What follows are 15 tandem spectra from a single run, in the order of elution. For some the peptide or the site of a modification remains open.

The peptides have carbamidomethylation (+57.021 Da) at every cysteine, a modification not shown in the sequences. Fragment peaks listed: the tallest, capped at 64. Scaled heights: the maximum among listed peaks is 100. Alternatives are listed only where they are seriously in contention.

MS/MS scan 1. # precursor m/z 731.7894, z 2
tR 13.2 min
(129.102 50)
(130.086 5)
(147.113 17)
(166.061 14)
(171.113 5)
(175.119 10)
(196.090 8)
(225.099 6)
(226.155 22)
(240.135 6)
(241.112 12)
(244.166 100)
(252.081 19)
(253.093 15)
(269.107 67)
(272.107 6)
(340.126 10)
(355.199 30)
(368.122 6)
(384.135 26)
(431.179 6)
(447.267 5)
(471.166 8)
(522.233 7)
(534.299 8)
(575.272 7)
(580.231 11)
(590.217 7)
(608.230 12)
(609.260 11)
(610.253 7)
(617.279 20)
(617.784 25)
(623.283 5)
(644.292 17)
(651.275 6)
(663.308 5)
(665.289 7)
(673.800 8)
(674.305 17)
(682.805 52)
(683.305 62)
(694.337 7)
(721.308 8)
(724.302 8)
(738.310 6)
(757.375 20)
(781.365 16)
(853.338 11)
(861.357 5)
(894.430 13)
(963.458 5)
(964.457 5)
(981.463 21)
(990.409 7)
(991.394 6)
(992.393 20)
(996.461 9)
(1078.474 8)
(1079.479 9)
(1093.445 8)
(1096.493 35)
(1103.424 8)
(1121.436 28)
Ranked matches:
  MHDSHLS[Phospho]SDEPK (85%)
  MHDSHLSS[Phospho]DEPK (15%)
These differ only in where the modification sits.
Order not fixed by the main ion series: M1-H2, S8-E10
Interpreted peaks (first sequence): 244.17 -> y2, 269.11 -> b2, 683.31 -> precursor-H3PO4++ 13C, 682.81 -> precursor-H3PO4++, 129.10 -> y1-H2O, 1096.49 -> y10-H3PO4, 355.20 -> y3-H2O, 1121.44 -> b10-H3PO4, 384.14 -> b3, 617.78 -> y11-H3PO4++ 13C, 226.16 -> y2-H2O, 981.46 -> y9-H3PO4, 617.28 -> y11-H3PO4++, 757.38 -> y7-H3PO4, 992.39 -> y8, 147.11 -> y1, 644.29 -> y6-H3PO4, 253.09 -> int. HD, 894.43 -> y8-H3PO4, 241.11 -> a2, 608.23 -> b5, 580.23 -> a5, 340.13 -> int. HDS, 721.31 -> b6, 471.17 -> b4, 590.22 -> b5-H2O, 575.27 -> y5, 368.12 -> int. LS[Phospho]S, 225.10 -> int. SH, 130.09 -> y1-NH3

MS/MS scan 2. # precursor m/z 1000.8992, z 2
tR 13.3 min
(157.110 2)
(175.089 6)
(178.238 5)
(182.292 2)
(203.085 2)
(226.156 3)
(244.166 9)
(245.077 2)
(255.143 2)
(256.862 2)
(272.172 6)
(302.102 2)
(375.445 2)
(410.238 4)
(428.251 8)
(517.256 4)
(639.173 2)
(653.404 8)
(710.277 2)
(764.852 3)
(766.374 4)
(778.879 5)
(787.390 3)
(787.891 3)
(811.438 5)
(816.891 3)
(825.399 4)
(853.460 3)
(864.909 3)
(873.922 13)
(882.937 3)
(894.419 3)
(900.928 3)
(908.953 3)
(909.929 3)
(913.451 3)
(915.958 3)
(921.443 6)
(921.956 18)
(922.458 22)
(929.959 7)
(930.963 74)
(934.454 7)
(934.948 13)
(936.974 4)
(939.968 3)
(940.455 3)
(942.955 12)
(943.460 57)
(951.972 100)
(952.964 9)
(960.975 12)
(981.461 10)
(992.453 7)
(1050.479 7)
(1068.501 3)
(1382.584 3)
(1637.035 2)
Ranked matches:
  AMGDEDSGDSDTS[Phospho]PKPSPK (70%)
  AMGDEDSGDSDT[Phospho]SPKPSPK (15%)
These differ only in where the modification sits.
Interpreted peaks (first sequence): 244.17 -> y2, 428.25 -> y4, 653.40 -> y6, 921.44 -> y8, 175.09 -> a2, 410.24 -> y4-H2O, 1382.58 -> y13, 226.16 -> y2-H2O, 203.09 -> b2

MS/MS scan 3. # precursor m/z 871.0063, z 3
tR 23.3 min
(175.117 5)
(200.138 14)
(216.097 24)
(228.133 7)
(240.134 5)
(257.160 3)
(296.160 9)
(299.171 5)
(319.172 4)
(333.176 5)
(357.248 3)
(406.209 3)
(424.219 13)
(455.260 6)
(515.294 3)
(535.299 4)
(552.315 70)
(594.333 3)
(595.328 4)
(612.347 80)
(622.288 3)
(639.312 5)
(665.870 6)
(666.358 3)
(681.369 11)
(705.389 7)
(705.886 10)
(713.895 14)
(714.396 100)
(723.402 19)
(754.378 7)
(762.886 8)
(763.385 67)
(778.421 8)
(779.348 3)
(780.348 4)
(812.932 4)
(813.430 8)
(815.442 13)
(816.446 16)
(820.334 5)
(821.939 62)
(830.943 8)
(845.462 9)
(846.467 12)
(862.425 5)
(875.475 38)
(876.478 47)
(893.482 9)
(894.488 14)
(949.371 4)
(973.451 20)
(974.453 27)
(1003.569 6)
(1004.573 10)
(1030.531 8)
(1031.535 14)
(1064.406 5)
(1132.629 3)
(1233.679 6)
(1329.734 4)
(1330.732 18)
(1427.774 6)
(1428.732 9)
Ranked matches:
  NLAKPGVT[Phospho]STSDS[Phospho]EDEDDQEGEK (20%)
  NLAKPGVTS[Phospho]TSDS[Phospho]EDEDDQEGEK (15%)
  NLAKPGVT[Phospho]STS[Phospho]DSEDEDDQEGEK (10%)
  NLAKPGVT[Phospho]S[Phospho]TSDSEDEDDQEGEK (10%)
These differ only in where the modification sits.
Interpreted peaks (first sequence): 200.14 -> a2, 228.13 -> b2, 333.18 -> y3, 299.17 -> b3, 1064.41 -> y9, 820.33 -> y7, 949.37 -> y8

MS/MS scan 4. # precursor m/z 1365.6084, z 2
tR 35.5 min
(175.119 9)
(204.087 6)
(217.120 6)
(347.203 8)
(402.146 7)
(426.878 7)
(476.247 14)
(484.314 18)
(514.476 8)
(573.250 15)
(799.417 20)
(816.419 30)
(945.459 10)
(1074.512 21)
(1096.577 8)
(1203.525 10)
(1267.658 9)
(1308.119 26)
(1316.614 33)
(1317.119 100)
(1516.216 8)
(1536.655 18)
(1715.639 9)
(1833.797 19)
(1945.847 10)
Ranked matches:
  LLKEGEEPTVYS[Phospho]DDEEPKDETAR (90%)
Order not fixed by the main ion series: L1-E4, G5-E7, P8-V10, Y11-D14, P17-D19, T21-A22
Interpreted peaks: 1317.12 -> precursor-H3PO4++ 13C, 1316.61 -> precursor-H3PO4++, 816.42 -> y7, 1074.51 -> y9, 799.42 -> b7, 1833.80 -> y16-H3PO4, 484.31 -> b4, 1536.66 -> y13-H3PO4, 476.25 -> y4, 1203.53 -> y21-H3PO4++, 945.46 -> y8, 175.12 -> y1, 347.20 -> y3, 1096.58 -> b10

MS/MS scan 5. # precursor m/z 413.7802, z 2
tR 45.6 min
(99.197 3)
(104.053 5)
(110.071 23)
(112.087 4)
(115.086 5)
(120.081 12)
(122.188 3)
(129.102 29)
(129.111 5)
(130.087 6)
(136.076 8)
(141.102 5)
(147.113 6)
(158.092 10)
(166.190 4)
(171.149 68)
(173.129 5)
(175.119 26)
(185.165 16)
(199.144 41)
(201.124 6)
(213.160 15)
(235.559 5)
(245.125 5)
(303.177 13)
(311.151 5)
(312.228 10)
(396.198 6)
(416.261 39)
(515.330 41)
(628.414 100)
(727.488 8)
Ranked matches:
  VVLVLAGR (95%)
Order not fixed by the main ion series: A6-G7
Interpreted peaks: 628.41 -> y6, 171.15 -> a2, 515.33 -> y5, 199.14 -> b2, 416.26 -> y4, 175.12 -> y1, 185.17 -> int. VL-CO, 213.16 -> int. VL, 303.18 -> y3, 158.09 -> y1-NH3, 312.23 -> b3, 727.49 -> y7, 112.09 -> imm R-NH3

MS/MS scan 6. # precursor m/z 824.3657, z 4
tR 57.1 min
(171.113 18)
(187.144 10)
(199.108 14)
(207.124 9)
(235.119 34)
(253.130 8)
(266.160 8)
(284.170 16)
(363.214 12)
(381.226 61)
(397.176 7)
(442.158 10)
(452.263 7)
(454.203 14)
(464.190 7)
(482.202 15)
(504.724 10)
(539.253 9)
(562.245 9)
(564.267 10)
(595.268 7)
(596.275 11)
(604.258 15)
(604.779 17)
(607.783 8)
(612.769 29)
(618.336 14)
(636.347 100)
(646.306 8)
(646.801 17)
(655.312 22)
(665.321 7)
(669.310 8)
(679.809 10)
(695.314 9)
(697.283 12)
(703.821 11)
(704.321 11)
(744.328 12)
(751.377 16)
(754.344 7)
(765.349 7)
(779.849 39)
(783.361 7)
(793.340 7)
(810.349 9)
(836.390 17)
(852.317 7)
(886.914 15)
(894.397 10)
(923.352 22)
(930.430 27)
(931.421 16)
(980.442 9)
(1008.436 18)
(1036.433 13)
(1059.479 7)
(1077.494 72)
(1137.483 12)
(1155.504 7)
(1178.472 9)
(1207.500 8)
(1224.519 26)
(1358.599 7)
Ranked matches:
  TPSELHNDNFS[Phospho]LSTIAEGSHPNDDPSAPHK (99%)
Order not fixed by the main ion series: T1-P2, S3-H6, N7-D8, S11-L12, G18-S19, P25-S26, H29-K30
Interpreted peaks: 636.35 -> y6, 1077.49 -> y10, 381.23 -> y3, 779.85 -> y15++, 235.12 -> int. HP, 612.77 -> b11-H3PO4++, 930.43 -> y18++, 1224.52 -> b11-H3PO4, 1008.44 -> b9, 171.11 -> a2, 836.39 -> y16++, 751.38 -> y7, 284.17 -> y2, 886.91 -> y17++, 618.34 -> y6-H2O, 199.11 -> b2, 1137.48 -> b10-H2O, 363.21 -> y3-H2O, 744.33 -> y14++, 894.40 -> b8, 442.16 -> int. PNDD, 679.81 -> y13++, 504.72 -> b9++, 980.44 -> y9, 207.12 -> int. HP-CO, 810.35 -> b22+++, 539.25 -> y10++, 669.31 -> b12-H3PO4++, 607.78 -> y11++, 266.16 -> y2-H2O, 1358.60 -> y13, 1059.48 -> y10-H2O, 397.18 -> b4-H2O, 1155.50 -> b10, 464.19 -> int. HPND, 665.32 -> b6, 452.26 -> y4

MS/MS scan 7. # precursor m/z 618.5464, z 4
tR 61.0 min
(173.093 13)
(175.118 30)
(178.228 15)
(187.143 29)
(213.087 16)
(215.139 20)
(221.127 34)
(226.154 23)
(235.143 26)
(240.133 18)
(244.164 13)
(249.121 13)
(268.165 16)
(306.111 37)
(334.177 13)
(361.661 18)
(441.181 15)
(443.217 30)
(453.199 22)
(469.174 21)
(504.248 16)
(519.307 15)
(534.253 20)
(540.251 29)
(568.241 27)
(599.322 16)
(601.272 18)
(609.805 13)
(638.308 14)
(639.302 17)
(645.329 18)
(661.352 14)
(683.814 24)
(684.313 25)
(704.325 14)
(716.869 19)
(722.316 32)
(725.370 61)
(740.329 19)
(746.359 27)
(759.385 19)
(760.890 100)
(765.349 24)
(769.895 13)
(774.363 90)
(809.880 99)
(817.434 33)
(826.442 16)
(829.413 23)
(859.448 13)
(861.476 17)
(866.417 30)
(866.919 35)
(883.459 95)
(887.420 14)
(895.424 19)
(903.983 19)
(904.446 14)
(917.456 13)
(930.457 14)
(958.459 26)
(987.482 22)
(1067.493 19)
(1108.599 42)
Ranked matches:
  TGM[Oxidation]YVATLAGSQS[Phospho]PKPLMVHMR (95%)
Order not fixed by the main ion series: T1-M3, A6-T7, G10-Q12, P14-K15, P16-V19, H20-M21
Interpreted peaks: 760.89 -> y14-H3PO4++, 809.88 -> y14++, 883.46 -> y7, 774.36 -> y13++, 725.37 -> y13-H3PO4++, 1108.60 -> y9, 306.11 -> b3, 866.92 -> y15++ 13C, 817.43 -> y15-H3PO4++, 722.32 -> b7-H2O, 866.42 -> y15++, 175.12 -> y1, 443.22 -> y3, 187.14 -> int. TL-CO, 540.25 -> y14+++, 568.24 -> b5, 765.35 -> y13-H2O++, 226.15 -> int. PK, 469.17 -> b4, 215.14 -> int. TL, 740.33 -> b7, 441.18 -> a4, 638.31 -> y10++, 173.09 -> int. AT, 334.18 -> int. YVA

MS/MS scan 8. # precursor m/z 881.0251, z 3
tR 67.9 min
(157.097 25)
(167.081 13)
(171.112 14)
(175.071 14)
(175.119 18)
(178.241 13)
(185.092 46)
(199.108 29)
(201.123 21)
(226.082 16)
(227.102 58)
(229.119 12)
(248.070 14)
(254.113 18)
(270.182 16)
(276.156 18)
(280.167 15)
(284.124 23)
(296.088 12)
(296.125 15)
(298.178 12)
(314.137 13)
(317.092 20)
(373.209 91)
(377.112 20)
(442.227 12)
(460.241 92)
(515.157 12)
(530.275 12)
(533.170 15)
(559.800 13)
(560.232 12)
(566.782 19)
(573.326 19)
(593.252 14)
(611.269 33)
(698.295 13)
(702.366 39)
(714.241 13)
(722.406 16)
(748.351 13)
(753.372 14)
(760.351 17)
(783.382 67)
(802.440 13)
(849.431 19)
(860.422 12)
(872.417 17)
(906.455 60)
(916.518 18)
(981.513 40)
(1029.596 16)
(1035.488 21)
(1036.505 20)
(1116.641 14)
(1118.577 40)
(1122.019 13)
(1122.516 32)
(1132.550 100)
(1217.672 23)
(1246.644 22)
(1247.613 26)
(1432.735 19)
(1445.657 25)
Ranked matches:
  SSCSEYSPSIES[Phospho]DPEGFEISPEK (65%)
  SSCSEYS[Phospho]PSIESDPEGFEISPEK (25%)
  SSCSEYSPS[Phospho]IESDPEGFEISPEK (5%)
These differ only in where the modification sits.
Interpreted peaks (first sequence): 1132.55 -> y10, 460.24 -> y4, 373.21 -> y3, 906.46 -> y8, 702.37 -> y6, 1445.66 -> y13-H3PO4, 284.12 -> int. PEG, 1035.49 -> y9, 317.09 -> b3-H2O, 377.11 -> int. CSE, 573.33 -> y5, 849.43 -> y7, 566.78 -> y10++, 276.16 -> y2, 296.13 -> int. SPE-H2O, 280.17 -> int. PSI-H2O, 533.17 -> b5-H2O, 175.07 -> b2, 314.14 -> int. SPE, 714.24 -> b6, 560.23 -> int. PEGFE, 442.23 -> y4-H2O, 298.18 -> int. PSI
Apparently also in the isolation window: LGVEPSHDDCVSVQHVCTIVSFR [z=3] - 171.11 -> b2, 175.12 -> y1, 270.18 -> b3, 981.51 -> y8, 1118.58 -> y9, 1246.64 -> y10, 1432.74 -> y12

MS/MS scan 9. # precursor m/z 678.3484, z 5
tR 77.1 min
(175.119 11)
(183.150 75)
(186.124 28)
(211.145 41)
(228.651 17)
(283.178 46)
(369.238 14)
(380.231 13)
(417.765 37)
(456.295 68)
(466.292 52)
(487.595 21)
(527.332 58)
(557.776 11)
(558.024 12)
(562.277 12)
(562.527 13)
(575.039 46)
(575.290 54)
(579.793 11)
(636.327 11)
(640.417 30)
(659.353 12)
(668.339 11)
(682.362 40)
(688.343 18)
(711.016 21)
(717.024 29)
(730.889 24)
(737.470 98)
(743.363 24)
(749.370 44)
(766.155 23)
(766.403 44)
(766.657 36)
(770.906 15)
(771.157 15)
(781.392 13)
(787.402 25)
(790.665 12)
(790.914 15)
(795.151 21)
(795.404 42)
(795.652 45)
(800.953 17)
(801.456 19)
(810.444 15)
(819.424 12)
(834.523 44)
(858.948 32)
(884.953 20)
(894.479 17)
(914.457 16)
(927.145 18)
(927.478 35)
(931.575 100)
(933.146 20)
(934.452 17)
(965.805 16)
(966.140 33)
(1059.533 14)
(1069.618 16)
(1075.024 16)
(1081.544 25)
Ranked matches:
  LPPGKPGVGDVSRPFS[Phospho]PPIHS[Phospho]SSPPPIAPLAR (30%)
  LPPGKPGVGDVSRPFS[Phospho]PPIHSSS[Phospho]PPPIAPLAR (30%)
  LPPGKPGVGDVS[Phospho]RPFSPPIHS[Phospho]SSPPPIAPLAR (10%)
  LPPGKPGVGDVS[Phospho]RPFSPPIHSSS[Phospho]PPPIAPLAR (10%)
These differ only in where the modification sits.
Interpreted peaks (first sequence): 931.58 -> y9, 737.47 -> y7, 183.15 -> a2, 456.30 -> y4, 527.33 -> y5, 466.29 -> y9++, 283.18 -> int. PGK, 834.52 -> y8, 211.15 -> b2, 417.77 -> y8++, 966.14 -> y27+++ 13C, 858.95 -> y16++, 640.42 -> y6, 186.12 -> int. GK, 884.95 -> b17++, 228.65 -> y4++, 965.81 -> y27+++, 914.46 -> y25+++, 369.24 -> y7++, 380.23 -> int. PPGK, 175.12 -> y1

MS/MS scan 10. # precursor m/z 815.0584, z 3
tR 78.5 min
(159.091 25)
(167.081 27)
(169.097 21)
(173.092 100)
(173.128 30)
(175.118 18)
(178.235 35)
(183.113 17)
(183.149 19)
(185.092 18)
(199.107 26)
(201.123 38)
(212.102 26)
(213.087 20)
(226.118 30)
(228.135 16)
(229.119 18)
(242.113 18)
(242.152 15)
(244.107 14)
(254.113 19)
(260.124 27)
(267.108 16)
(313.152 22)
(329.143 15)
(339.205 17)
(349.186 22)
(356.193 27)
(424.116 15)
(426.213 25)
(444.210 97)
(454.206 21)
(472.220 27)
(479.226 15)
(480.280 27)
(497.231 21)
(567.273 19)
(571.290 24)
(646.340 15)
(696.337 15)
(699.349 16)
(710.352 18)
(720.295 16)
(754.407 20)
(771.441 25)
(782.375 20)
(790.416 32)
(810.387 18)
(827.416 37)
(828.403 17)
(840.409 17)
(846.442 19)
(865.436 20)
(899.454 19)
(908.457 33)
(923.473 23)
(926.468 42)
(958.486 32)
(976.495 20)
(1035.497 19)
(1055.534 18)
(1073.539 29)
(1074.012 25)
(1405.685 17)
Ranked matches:
  EVGWVQQVPNTTT[Phospho]PPATLPSSGP (55%)
  EVGWVQQVPNT[Phospho]TTPPATLPSSGP (15%)
  EVGWVQQVPNTT[Phospho]TPPATLPSSGP (15%)
  EVGWVQQVPNTTTPPAT[Phospho]LPSSGP (5%)
These differ only in where the modification sits.
Interpreted peaks (first sequence): 173.09 -> y2, 444.21 -> y5, 926.47 -> b8, 201.12 -> a2, 827.42 -> b7, 908.46 -> b8-H2O, 260.12 -> y3, 480.28 -> int. PPATL, 472.22 -> b4, 356.19 -> int. VQQ, 159.09 -> imm W, 571.29 -> b5, 923.47 -> y10, 313.15 -> int. PNT, 454.21 -> b4-H2O, 242.11 -> y3-H2O, 810.39 -> b7-NH3, 229.12 -> b2, 699.35 -> b6, 329.14 -> y4-H2O

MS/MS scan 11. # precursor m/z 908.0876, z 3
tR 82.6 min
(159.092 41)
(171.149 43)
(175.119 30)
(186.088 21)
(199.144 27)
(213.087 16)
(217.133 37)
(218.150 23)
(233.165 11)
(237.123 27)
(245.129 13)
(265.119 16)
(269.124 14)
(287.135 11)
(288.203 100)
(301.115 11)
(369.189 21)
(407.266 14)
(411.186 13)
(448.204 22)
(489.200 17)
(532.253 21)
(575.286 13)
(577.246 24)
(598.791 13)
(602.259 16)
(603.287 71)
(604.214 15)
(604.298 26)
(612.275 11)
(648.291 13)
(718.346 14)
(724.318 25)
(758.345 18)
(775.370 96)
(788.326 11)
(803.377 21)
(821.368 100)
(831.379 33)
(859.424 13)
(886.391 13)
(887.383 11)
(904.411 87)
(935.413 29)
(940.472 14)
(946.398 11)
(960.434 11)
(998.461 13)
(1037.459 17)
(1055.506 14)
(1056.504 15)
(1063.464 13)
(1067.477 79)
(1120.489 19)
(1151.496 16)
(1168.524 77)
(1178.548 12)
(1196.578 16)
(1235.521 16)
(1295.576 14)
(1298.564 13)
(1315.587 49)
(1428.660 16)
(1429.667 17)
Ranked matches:
  VVTEKS[Phospho]PTDWALFTYEGNSNDIR (75%)
  VVT[Phospho]EKSPTDWALFTYEGNSNDIR (20%)
These differ only in where the modification sits.
Interpreted peaks (first sequence): 821.37 -> b7, 288.20 -> y2, 775.37 -> y7, 904.41 -> y8, 1067.48 -> y9, 1168.52 -> y10, 1315.59 -> y11, 171.15 -> a2, 159.09 -> imm W, 175.12 -> y1, 199.14 -> b2, 237.12 -> int. TY-CO, 604.30 -> y5, 724.32 -> b6, 803.38 -> b7-H2O, 758.35 -> y7-NH3, 1429.67 -> y12 13C, 1037.46 -> b9, 1151.50 -> y10-NH3, 1428.66 -> y12, 1196.58 -> b11-H3PO4, 265.12 -> int. TY, 718.35 -> y6, 886.39 -> y8-H2O, 598.79 -> b11-H3PO4++, 1298.56 -> y11-NH3, 301.12 -> int. EGN, 612.28 -> b10++, 887.38 -> y8-NH3

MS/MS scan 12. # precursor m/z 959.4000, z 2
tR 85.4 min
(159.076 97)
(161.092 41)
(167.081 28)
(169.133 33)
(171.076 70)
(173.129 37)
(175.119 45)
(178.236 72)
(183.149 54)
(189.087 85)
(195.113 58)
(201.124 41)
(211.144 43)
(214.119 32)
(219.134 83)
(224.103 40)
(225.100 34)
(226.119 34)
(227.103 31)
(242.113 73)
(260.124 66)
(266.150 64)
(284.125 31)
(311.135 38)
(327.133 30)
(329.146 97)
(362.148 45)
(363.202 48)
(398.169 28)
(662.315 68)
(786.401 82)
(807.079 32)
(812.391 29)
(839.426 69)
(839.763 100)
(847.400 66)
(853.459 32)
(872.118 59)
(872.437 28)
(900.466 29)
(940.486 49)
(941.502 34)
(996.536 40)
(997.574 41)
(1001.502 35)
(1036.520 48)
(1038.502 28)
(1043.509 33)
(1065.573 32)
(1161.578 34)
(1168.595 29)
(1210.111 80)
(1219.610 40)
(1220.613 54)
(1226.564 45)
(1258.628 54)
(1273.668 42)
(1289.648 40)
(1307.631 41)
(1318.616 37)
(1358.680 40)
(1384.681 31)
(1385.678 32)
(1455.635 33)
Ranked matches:
  SATSS[Phospho]S[Phospho]PGSPIHSLETSL (25%)
  SATSSS[Phospho]PGS[Phospho]PIHSLETSL (20%)
  SATS[Phospho]SS[Phospho]PGSPIHSLETSL (15%)
  SATS[Phospho]SSPGS[Phospho]PIHSLETSL (10%)
These differ only in where the modification sits.
Interpreted peaks (first sequence): 159.08 -> b2, 329.15 -> b4-H2O, 219.13 -> y2, 786.40 -> y7, 242.11 -> b3-H2O, 260.12 -> b3, 201.12 -> y2-H2O, 996.54 -> y9

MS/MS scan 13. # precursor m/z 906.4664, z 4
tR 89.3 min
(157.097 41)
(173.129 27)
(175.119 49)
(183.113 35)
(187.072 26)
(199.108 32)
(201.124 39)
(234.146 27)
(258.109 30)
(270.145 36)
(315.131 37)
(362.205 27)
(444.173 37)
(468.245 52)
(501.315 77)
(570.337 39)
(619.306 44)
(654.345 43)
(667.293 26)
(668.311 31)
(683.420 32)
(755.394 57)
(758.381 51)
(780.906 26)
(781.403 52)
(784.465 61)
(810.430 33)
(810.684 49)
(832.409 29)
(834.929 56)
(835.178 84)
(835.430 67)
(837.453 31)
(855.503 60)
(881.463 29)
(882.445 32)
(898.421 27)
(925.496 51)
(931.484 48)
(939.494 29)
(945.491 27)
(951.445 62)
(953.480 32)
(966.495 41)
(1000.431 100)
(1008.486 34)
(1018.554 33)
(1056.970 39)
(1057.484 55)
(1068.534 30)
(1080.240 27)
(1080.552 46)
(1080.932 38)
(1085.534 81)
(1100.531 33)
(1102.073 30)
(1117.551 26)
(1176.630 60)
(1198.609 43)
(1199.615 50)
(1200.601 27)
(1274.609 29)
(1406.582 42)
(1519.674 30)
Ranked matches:
  VTSPPTVQSTISSSPIHQLSSTIGTYATLS[Phospho]PTKR (90%)
Order not fixed by the main ion series: V1-T2, S3-Q8, S9-I23, G24-Y26, P31-K33
Interpreted peaks: 501.32 -> y4, 784.47 -> y7-H3PO4, 1176.63 -> y11-H3PO4, 855.50 -> y8-H3PO4, 781.40 -> y6, 175.12 -> y1, 570.34 -> y5-H3PO4, 201.12 -> b2, 270.15 -> b3-H2O, 183.11 -> b2-H2O, 810.43 -> b8, 683.42 -> y6-H3PO4, 882.45 -> y7, 953.48 -> y8, 668.31 -> y5, 1274.61 -> y11, 173.13 -> a2
Apparently also in the isolation window: ADQELMTYSHDNIICGITSVSFSK [z=3] - 187.07 -> b2, 234.15 -> y2, 315.13 -> b3, 444.17 -> b4, 468.25 -> y4, 654.35 -> y6, 755.39 -> y7, 925.50 -> y9, 1085.53 -> y10, 1198.61 -> y11

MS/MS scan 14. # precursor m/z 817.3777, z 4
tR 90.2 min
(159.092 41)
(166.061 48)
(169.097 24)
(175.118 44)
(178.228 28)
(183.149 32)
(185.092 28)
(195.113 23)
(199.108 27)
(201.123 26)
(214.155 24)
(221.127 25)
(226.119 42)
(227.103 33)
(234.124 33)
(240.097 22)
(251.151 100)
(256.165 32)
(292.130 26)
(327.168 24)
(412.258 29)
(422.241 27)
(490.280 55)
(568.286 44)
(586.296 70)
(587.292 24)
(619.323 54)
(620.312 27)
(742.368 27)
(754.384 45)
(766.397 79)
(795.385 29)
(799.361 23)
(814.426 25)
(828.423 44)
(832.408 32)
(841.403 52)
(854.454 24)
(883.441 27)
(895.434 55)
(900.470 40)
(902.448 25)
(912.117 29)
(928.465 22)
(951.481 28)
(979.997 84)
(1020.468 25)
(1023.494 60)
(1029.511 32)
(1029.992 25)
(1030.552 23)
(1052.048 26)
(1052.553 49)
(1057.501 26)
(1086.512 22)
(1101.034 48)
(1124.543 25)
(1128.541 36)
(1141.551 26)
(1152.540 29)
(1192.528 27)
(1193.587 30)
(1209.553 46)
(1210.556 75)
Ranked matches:
  SRSPGTPAGEGSGS[Phospho]PPKWQIGEQEFEALMR (45%)
  SRSPGTPAGEGS[Phospho]GSPPKWQIGEQEFEALMR (40%)
These differ only in where the modification sits.
Interpreted peaks (first sequence): 980.00 -> y16++, 766.40 -> y6, 1210.56 -> b14-H3PO4, 586.30 -> b6, 1023.49 -> y8, 490.28 -> y4, 895.43 -> y7, 619.32 -> y5, 1209.55 -> y10, 754.38 -> b8, 175.12 -> y1, 568.29 -> b6-H2O, 226.12 -> int. PAG, 159.09 -> imm W, 234.12 -> b5-H2O++, 1152.54 -> y9, 1192.53 -> y10-NH3, 1020.47 -> b20-H2O++, 327.17 -> int. GTPA, 1086.51 -> y19-H3PO4++

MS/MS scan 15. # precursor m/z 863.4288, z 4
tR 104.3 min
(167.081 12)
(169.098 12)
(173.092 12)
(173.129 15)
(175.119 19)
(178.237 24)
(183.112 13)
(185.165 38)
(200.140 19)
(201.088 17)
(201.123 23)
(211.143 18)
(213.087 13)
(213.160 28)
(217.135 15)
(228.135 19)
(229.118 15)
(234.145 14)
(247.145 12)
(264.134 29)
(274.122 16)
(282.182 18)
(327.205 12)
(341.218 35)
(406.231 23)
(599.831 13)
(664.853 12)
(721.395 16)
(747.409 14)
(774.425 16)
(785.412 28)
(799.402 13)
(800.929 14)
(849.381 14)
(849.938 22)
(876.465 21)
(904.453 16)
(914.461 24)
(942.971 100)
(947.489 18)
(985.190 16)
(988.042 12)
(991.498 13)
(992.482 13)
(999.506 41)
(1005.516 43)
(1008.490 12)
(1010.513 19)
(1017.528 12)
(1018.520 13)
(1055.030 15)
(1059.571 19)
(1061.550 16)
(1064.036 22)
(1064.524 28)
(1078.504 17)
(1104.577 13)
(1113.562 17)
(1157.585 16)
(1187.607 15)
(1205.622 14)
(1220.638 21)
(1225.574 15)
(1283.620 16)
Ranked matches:
  AEKTS[Phospho]PTPSVFVELGEEELEAVTARPEAVER (50%)
  AEKTSPT[Phospho]PSVFVELGEEELEAVTARPEAVER (20%)
  AEKT[Phospho]SPTPSVFVELGEEELEAVTARPEAVER (10%)
  AEKTSPTPS[Phospho]VFVELGEEELEAVTARPEAVER (5%)
These differ only in where the modification sits.
Interpreted peaks (first sequence): 942.97 -> y17++, 999.51 -> y18++, 785.41 -> y14++, 914.46 -> y16++, 1064.04 -> y19++, 849.94 -> y15++, 175.12 -> y1, 201.09 -> b2, 1113.56 -> y20++, 1055.03 -> y19-H2O++, 599.83 -> y11++, 173.09 -> a2

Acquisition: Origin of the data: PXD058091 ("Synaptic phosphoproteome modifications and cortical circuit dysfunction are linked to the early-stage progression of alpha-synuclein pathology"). The sample was obtained from Mus musculus. Experimental condition: strain: C57; material: sensorimotor cortex homogenate; treatment: monomeric alpha-synuclein (control); time: 3 months post-injection; extract: phosphopeptide enrichment (PolyMAC). Proteolysis was carried out with trypsin. Which instrument and fragmentation? Orbitrap Fusion Lumos and HCD.